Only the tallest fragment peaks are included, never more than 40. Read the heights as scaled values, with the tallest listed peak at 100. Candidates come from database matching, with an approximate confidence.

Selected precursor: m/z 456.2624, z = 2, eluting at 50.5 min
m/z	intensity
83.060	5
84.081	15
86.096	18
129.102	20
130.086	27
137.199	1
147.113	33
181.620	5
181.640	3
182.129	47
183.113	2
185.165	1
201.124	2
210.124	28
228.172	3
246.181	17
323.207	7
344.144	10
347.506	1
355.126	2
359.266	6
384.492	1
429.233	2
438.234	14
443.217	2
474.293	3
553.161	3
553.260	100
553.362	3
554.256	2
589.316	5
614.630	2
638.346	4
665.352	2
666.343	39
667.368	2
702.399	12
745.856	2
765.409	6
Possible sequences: no reliable match

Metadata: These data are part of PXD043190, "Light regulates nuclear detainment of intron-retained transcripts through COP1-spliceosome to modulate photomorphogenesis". The sample under study is from Arabidopsis thaliana. Sample conditions: genotype: DCS2 overexpression (YFP tag); treatment: immunoprecipitation bait DCS2 (YFP tag). Digestion protease: trypsin. Spectra were acquired by HCD fragmentation; the instrument was Orbitrap Fusion.